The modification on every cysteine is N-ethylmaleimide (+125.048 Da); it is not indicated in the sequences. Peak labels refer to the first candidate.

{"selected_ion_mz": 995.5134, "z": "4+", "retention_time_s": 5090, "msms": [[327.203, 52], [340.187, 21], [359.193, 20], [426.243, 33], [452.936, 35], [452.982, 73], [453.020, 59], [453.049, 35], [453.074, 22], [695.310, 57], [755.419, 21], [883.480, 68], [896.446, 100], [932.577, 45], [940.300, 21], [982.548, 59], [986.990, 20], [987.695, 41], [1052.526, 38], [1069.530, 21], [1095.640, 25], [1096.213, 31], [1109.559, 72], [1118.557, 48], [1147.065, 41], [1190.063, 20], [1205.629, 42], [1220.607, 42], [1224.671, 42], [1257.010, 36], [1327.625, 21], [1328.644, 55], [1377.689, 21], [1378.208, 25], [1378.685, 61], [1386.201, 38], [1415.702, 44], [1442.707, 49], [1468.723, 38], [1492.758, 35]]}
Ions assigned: y4 426.243; y7 755.419; y8 883.480; y9 982.548; y10 1095.640; y11 1224.671; y22++ 1205.629; y25++ 1386.201; y28++ 1492.758; b10 896.446; b12 1052.526; b13 1109.559; b23++ 1118.557; b24++ 1147.065; b25++ 1220.607; b27++ 1328.644; b29++ 1442.707; y25-NH3++ 1377.689
Suggested sequence: R(+10.01)GTGGVDTAAVGGVFDVSNADR(+10.01)LGFSEVELVQMVVDGVK(+8.01) (90%)
Modifications: a heavy SILAC label on R1, a heavy SILAC label on R22 and a heavy SILAC label on K39 | Monoisotopic mass: 3978.0151 Da | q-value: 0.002 | Neutral mass: 3978.024 Da | Order not fixed by the main ion series: R1-A10, F15-V17, S18-L23, S26-E27, M33-V35, D36-K39

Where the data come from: The protease here was trypsin. Acquisition: HCD on Q Exactive HF.